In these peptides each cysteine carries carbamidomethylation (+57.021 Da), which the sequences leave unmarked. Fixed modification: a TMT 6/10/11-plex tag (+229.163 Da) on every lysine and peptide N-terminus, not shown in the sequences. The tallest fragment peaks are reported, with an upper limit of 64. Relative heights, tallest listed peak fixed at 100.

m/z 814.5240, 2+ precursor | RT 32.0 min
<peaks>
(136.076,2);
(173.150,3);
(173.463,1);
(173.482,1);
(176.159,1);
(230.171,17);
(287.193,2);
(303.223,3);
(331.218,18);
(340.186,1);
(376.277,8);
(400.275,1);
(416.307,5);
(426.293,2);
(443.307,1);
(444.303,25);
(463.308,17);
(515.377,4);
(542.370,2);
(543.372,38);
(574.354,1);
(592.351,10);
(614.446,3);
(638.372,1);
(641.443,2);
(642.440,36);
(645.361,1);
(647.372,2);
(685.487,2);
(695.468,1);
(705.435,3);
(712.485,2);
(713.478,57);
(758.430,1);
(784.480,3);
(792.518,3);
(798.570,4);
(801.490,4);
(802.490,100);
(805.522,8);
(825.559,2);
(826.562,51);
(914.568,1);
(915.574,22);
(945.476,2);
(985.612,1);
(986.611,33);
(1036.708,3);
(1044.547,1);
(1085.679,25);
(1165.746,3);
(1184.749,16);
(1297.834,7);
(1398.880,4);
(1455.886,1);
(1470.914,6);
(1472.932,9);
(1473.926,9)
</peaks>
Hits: {"TIVVALPIQ(deam)SK": 0.99}
Formula: C70[13C]8H136N14[15N]2O20; Theoretical neutral mass: 1627.0326 Da; Precursor mass error: +0.5 ppm; Intensity explained: 88%; Bonds covered: 10 of 10; Observed mass: 1627.033 Da; Residues the ladder does not order: none
Matched peaks: {"tag ion": 230.17, "a(1)": 303.22, "b(1)": 331.22, "int(PIQ(deam))": 340.19, "y(1)": 376.28, "a(2)": 416.31, "b(2)-H2O": 426.29, "b(2)": 444.30, "y(2)": 463.31, "a(3)": 515.38, "b(3)": 543.37, "y(3)": 592.35, "a(4)": 614.45, "b(4)": 642.44, "a(5)": 685.49, "b(5)-H2O": 695.47, "y(4)": 705.44, "b(5)": 713.48, "y(5)-H2O": 784.48, "a(6)": 798.57, "y(5)": 802.49, "prec-H2O 2+": 805.52, "b(6)": 826.56, "y(6)": 915.57, "y(7)": 986.61, "b(8)": 1036.71, "y(8)": 1085.68, "b(9)": 1165.75, "y(9)": 1184.75, "y(10)": 1297.83}

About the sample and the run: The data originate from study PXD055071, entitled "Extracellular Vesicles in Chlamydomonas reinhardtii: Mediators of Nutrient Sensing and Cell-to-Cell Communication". Sample species: Chlamydomonas reinhardtii. Recorded for this sample: material: extracellular vesicles from culture medium. Digestion was done with trypsin. Which instrument and fragmentation? Orbitrap Fusion and HCD.